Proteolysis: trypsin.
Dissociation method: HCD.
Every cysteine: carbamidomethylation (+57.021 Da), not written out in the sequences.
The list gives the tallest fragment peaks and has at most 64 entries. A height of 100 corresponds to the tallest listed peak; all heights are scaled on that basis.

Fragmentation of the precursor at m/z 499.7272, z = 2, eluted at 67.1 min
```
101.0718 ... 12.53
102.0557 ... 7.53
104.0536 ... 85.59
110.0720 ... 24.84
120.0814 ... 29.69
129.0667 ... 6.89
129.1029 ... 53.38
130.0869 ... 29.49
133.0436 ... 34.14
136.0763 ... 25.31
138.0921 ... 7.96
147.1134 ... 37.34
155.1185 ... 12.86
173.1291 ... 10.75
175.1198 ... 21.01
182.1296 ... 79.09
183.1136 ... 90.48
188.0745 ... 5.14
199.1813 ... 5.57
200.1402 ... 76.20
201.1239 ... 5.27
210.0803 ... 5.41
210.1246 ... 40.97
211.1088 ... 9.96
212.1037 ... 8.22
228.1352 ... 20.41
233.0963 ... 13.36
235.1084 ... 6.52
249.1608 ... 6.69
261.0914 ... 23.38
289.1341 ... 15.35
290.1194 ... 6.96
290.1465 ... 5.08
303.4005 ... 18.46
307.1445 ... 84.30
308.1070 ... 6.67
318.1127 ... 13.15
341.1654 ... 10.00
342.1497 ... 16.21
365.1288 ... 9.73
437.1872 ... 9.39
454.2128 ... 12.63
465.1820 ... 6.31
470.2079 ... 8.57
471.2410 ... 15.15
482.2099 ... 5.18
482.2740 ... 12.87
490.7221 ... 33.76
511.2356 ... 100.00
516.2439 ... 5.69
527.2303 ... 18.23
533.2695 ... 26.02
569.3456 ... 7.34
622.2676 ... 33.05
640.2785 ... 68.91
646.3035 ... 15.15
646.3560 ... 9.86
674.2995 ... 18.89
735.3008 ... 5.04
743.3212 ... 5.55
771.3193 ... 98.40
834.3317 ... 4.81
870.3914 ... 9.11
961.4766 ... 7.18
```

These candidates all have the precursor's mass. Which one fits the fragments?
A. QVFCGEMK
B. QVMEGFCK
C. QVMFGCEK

Answer: B

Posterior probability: 99%
What each peak is:
ion	m/z
y1	147.1134
y2	307.1445
y3	454.2128
y4	511.2356
y5	640.2785
y6	771.3193
y7	870.3914
b2	228.1352
y1-H2O	129.1029
y1-NH3	130.0869
y2-H2O	289.1341
y2-NH3	290.1194
y3-NH3	437.1872
y5-H2O	622.2676
b2-H2O	210.1246
b2-NH3	211.1088
b3-H2O	341.1654
b3-NH3	342.1497
b4-H2O	470.2079
b5-H2O	527.2303
b6-H2O	674.2995
b7-H2O	834.3317
a1	101.0718
a2	200.1402
p-H2O++	490.7221
int(ME-CO)	233.0963
int(ME)	261.0914
int(FC)	308.1070
int(MEG)	318.1127
int(GFC)	365.1288
int(MEGF)	465.1820
E immonium	102.0557
M immonium	104.0536
F immonium	120.0814
C(cam) immonium	133.0436